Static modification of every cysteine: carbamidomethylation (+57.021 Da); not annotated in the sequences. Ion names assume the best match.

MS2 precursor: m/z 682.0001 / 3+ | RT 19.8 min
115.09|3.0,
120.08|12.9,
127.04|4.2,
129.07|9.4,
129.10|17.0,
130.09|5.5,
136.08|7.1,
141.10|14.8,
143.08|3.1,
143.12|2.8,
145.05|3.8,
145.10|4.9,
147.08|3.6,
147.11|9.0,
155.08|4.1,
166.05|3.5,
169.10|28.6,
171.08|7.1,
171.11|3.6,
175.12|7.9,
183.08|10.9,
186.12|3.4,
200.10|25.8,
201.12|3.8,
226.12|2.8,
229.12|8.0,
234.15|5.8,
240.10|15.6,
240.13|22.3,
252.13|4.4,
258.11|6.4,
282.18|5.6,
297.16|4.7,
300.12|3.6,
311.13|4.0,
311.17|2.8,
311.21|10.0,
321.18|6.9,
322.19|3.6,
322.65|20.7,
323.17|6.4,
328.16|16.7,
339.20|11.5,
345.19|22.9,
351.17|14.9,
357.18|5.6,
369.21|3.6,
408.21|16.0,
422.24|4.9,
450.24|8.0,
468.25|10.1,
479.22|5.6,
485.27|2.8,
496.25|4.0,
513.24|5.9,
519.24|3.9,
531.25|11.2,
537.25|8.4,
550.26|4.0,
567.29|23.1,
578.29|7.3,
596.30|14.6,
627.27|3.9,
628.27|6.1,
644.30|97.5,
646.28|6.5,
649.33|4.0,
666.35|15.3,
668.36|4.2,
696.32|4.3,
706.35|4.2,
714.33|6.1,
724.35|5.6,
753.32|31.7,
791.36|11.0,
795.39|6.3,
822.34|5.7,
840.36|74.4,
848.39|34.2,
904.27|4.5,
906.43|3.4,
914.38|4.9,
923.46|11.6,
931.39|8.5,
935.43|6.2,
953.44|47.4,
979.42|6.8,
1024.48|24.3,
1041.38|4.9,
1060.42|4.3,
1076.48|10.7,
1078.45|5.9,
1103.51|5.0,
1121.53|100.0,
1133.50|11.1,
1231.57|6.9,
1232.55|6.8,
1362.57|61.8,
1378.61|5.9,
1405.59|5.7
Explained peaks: {"147.11": "y_1 +K", "234.15": "y_2 +S", "321.18": "y_3 +S", "408.21": "y_4 +S", "537.25": "y_5 +E", "753.32": "y_7 +SE", "840.36": "y_8 +S", "953.44": "y_9 +L", "1024.48": "y_10 +A", "1121.53": "y_11 +P", "200.10": "b_2 +AQ", "328.16": "b_3 +Q", "496.25": "b_5 +PA", "567.29": "b_6 +A", "666.35": "b_7 +V", "795.39": "b_8 +E", "923.46": "b_9 +Q", "129.10": "y_1-H2O", "130.09": "y_1-NH3", "519.24": "y_5-H2O", "822.34": "y_8-H2O", "935.43": "y_9-H2O", "1103.51": "y_11-H2O", "1231.57": "y_12-H2O", "1232.55": "y_12-NH3", "183.08": "b_2-NH3", "311.13": "b_3-NH3", "479.22": "b_5-NH3", "550.26": "b_6-NH3", "649.33": "b_7-NH3", "906.43": "b_9-NH3", "115.09": "int. AA-CO", "141.10": "int. PA-CO", "143.08": "int. AA", "143.12": "int. AV-CO", "169.10": "int. PA", "171.11": "int. AV", "201.12": "int. LS", "226.12": "int. QP", "229.12": "int. VE", "240.10": "int. EQ-H2O", "240.13": "int. PAA", "258.11": "int. EQ", "282.18": "int. PAL", "297.16": "int. QPA", "339.20": "int. PAAV", "357.18": "int. VEQ", "369.21": "int. PALS", "468.25": "int. PAAVE", "596.30": "int. PAAVEQ"}
Possible peptides:
- AQQPAAVEQPALSSEESSSK - secure
Elemental formula: C84H138N24O35
Error: +1.4 ppm
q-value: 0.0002
From protein: Neurofilament heavy polypeptide (LOC725960, A0A7M7FZR7)
Location: 322-341
Protein's organism: Apis mellifera
Order not fixed by the main ion series: A1-Q2, P4-A5, S14-E15

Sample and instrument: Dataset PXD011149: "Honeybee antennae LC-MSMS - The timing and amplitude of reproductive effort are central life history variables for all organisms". Sample from Apis mellifera. Digestion was done with trypsin. Spectra were acquired on Q Exactive.